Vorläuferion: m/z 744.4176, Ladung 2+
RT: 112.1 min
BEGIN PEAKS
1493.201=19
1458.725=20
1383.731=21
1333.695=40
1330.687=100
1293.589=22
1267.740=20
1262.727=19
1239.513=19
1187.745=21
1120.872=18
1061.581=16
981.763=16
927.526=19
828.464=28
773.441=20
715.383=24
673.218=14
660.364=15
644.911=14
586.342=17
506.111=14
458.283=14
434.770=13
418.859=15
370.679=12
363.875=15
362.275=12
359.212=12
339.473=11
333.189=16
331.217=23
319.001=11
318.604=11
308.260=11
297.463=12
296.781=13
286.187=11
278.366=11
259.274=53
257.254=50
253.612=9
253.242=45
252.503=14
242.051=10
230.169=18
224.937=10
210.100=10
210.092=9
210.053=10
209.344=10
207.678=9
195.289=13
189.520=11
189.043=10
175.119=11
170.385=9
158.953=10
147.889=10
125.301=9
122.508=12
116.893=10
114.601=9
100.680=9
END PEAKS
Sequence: (tmt)-EVQELVVESAR [0.99]
Modified residues: a TMT 6/10/11-plex tag on the N-terminus | Theoretical neutral mass: 1486.8194 Da | Share of listed intensity explained: 19% | Protein: Talin (MGAL_10B081162, A0A8B6F0P5) | Species: Mytilus galloprovincialis | Neutral mass: 1486.821 Da
Interpreted peaks:
828.464  b5
715.383  b4
331.217  a1
773.441  y7
927.526  b6
230.169  intact tag
586.342  b3
333.189  y3
660.364  y6
458.283  b2
359.212  b1
175.119  y1

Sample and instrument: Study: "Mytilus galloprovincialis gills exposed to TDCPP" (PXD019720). Species sampled: Mytilus galloprovincialis. Recorded for this sample: run type: fraction series; material: gills; mixed conditions: control, solvent control (acetone) and TDCPP 10 µg/L at 7 and 28 days; extract: high pH reversed-phase peptide fraction; fraction: fraction 1. Protease: trypsin. Acquired on LTQ Orbitrap Elite.